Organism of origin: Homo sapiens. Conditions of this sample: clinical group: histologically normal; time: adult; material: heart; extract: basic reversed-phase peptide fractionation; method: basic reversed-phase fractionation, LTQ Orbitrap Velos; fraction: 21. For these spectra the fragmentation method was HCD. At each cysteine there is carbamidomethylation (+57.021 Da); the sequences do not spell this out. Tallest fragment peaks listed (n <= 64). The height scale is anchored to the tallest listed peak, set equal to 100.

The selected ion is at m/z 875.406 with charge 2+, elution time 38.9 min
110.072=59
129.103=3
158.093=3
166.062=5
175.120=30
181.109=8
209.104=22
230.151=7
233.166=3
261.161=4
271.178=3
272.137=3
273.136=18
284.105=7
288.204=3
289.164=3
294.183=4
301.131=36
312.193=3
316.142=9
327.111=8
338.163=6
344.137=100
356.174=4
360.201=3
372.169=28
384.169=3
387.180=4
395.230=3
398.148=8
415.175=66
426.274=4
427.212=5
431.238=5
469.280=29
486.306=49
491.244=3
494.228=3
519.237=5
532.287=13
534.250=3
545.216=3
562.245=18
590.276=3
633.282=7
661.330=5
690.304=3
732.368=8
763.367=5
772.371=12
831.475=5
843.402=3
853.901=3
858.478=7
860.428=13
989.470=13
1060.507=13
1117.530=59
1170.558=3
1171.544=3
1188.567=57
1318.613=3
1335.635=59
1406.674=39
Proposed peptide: (carb)-YHAFAGAEQAETAANR, 99%
Modifications: carbamylation on the N-terminus
Molecular formula: C74H108N24O26
Calculated monoisotopic mass: 1748.7867 Da
Ions assigned: 175.120 y1, 289.164 y2, 360.201 y3, 431.238 y4, 532.287 y5, 661.330 y6, 732.368 y7, 860.428 y8, 989.470 y9, 1060.507 y10, 1117.530 y11, 1188.567 y12, 1335.635 y13, 1406.674 y14, 772.371 y15++, 344.137 b2, 415.175 b3, 562.245 b4, 633.282 b5, 690.304 b6, 158.093 y1-NH3, 272.137 y2-NH3, 843.402 y8-NH3, 1170.558 y12-H2O, 1171.544 y12-NH3, 1318.613 y13-NH3, 763.367 y15-H2O++, 316.142 a2, 387.180 a3, 534.250 a4, 181.109 HA-CO internal, 209.104 HA internal, 356.174 HAF internal, 427.212 HAFA internal, 110.072 imm H